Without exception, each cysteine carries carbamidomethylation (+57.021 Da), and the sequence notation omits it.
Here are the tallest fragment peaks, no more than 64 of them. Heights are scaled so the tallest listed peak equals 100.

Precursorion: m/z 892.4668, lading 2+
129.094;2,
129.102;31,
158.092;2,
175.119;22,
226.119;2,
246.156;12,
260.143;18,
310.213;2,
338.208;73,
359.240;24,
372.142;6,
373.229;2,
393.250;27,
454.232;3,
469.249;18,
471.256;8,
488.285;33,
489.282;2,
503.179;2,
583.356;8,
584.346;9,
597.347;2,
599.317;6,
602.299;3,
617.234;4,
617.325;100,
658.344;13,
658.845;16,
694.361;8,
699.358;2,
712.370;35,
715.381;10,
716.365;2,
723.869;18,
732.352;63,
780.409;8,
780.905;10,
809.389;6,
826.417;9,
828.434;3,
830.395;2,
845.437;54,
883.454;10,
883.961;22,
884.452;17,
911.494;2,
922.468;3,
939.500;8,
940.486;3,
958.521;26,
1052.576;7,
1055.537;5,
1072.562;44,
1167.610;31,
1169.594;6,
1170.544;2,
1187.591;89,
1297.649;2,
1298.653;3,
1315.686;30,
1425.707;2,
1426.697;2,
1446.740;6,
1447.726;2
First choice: (pyro)-QILMKDNLIDEELAR, 99%
Elemental formula: C77H130N20O26S | Monoisotopic mass: 1782.9186 Da | Matched intensity: 85% | From protein: Cyclic nucleotide-gated channel alpha-3 (CNGA3, Q16281) | Protein's organism: Homo sapiens | Measured neutral mass: 1782.919 Da
Peak labels:
* 175.12 = y1
* 246.16 = y2
* 359.24 = y3
* 488.29 = y4
* 617.33 = y5
* 732.35 = y6
* 845.44 = y7
* 958.52 = y8
* 1072.56 = y9
* 1187.59 = y10
* 1315.69 = y11
* 658.34 = y11(2+)
* 1446.74 = y12
* 723.87 = y12(2+)
* 780.41 = y13(2+)
* 338.21 = b3
* 469.25 = b4
* 597.35 = b5
* 712.37 = b6
* 826.42 = b7
* 939.50 = b8
* 1052.58 = b9
* 1167.61 = b10
* 1425.71 = b12
* 158.09 = y1-17
* 471.26 = y4-17
* 599.32 = y5-18
* 1055.54 = y9-17
* 1298.65 = y11-17
* 828.43 = y14-17(2+)
* 694.36 = b6-18
* 809.39 = b7-17
* 922.47 = b8-17
* 310.21 = a3
* 883.45 = precursor-18(2+)
* 883.96 = precursor-17(2+)
* 260.14 = internal-MK
* 373.23 = internal-LMK
* 658.85 = y11(2+)+i
* 780.91 = y13(2+)+i

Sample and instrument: The sample was prepared from Homo sapiens. enzyme=trypsin. Note that fragmentation was by HCD.